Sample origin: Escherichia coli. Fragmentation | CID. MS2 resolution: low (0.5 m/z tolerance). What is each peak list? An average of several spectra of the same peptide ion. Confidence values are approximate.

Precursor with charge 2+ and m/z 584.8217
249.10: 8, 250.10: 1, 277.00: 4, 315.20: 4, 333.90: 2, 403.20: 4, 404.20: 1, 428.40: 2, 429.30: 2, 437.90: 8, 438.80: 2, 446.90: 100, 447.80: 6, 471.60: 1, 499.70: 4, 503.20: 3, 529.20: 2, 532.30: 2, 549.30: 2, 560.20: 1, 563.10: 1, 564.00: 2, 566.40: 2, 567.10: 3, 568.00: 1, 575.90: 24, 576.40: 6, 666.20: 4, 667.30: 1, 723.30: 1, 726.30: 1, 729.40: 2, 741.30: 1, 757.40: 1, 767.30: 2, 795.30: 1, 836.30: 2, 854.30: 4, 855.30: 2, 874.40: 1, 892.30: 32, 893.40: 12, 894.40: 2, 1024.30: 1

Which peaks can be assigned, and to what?
y3 +PAK	315.20
y4 +L	428.40
y6 +HT	666.20
y8 +PE	892.30
y8++	446.90
b2 +YL	277.00
b7	854.30
y8-H2O++	437.90
a2	249.10
precursor-H2O++	575.90
y6 13C	667.30
b7 13C	855.30
y8 13C	893.40

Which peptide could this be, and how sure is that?
- YLPEHTLPAK (confident, 99%)

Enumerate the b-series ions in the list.
b2 and b7.

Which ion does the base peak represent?
The annotation at m/z 446.90 is y8++, which stands for the last 8 residues (PEHTLPAK), charge 2+.

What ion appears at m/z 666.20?
The peak at m/z 666.20 comes from y6, that is, the last 6 residues (HTLPAK), charge 1+.